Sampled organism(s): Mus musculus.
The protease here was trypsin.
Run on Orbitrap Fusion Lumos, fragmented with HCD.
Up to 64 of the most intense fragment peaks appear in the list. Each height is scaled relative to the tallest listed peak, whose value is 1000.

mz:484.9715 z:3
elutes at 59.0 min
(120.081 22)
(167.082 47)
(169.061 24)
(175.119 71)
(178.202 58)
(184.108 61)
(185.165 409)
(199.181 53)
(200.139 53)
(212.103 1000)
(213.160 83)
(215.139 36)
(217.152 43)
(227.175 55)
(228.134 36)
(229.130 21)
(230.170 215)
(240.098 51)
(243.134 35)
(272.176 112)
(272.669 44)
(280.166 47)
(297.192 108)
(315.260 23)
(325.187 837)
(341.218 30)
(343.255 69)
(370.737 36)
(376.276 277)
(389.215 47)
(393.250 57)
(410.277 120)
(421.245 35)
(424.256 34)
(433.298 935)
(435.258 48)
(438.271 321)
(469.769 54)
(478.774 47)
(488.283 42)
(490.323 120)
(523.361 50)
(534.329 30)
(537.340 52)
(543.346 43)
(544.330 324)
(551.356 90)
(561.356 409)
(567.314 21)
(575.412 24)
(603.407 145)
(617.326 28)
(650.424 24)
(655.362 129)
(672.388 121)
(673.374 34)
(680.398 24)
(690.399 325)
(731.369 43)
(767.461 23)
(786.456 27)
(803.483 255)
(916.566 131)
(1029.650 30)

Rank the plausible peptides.
IVPNILLEQGK[+229.1629] (high)

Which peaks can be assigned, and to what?
int. PN-CO at 184.108 | a2 at 185.165 | int. IL-CO at 199.181 | int. NI-CO at 200.139 | int. PN at 212.103 | b2 at 213.160 | int. LE-CO at 215.139 | y2 2+ at 217.152 | int. IL at 227.175 | int. NI at 228.134 | intact tag at 230.170 | int. LE at 243.134 | y3-NH3 2+ at 272.669 | int. PNI at 325.187 | int. NIL at 341.218 | y1 at 376.276 | b4 at 424.256 | y2 at 433.298 | int. PNIL at 438.271 | b5 at 537.340 | y3-H2O at 543.346 | y3-NH3 at 544.330 | int. PNILL at 551.356 | y3 at 561.356 | b6 at 650.424 | y4-H2O at 672.388 | y4-NH3 at 673.374 | int. PNILLE at 680.398 | y4 at 690.399 | y5-NH3 at 786.456 | y5 at 803.483 | y6 at 916.566 | y7 at 1029.650